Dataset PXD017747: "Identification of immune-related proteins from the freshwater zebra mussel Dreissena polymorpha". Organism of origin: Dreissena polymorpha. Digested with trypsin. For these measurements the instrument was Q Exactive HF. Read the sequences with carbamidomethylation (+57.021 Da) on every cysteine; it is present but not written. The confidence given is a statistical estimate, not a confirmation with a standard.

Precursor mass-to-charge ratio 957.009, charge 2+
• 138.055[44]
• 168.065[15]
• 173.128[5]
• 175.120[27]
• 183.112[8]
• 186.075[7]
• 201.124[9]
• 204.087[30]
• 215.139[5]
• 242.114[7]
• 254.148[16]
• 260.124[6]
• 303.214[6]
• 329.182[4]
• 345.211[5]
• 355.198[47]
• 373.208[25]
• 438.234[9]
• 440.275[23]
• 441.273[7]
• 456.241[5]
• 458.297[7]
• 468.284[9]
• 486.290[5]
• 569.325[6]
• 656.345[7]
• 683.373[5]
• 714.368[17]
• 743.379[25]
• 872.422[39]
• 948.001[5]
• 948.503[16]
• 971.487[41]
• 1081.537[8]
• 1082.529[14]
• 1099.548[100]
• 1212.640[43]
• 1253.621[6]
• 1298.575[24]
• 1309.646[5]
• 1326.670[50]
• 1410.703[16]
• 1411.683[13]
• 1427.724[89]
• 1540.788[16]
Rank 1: LSATITNIQVESSEHKR - 0.99
Formula: C80H137N25O29
Calculated monoisotopic mass: 1912.0014 Da
Intensity explained: 82%
Cleavages seen: 14 of 16
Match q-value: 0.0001
Observed mass: 1912.003 Da
Order taken from the database: L1-S2, A3-T4
Peaks accounted for: 173.128 = a2, 175.120 = y1, 183.112 = b2-H2O, 201.124 = b2, 215.139 = internal-TI, 242.114 = internal-SAT-H2O, 254.148 = b3-H2O, 260.124 = internal-SAT, 303.214 = y2, 329.182 = internal-ITN, 345.211 = a4, 355.198 = b4-H2O, 373.208 = b4, 440.275 = y3, 458.297 = a5, 468.284 = b5-H2O, 486.290 = b5, 569.325 = y4, 656.345 = y5, 683.373 = b7-H2O, 714.368 = y12++, 743.379 = y6, 872.422 = y7, 948.001 = p-H2O++, 948.503 = p-NH3++, 971.487 = y8, 1081.537 = y9-H2O, 1082.529 = y9-NH3, 1099.548 = y9, 1212.640 = y10, 1309.646 = y11-NH3, 1326.670 = y11, 1410.703 = y12-NH3, 1427.724 = y12, 1540.788 = y13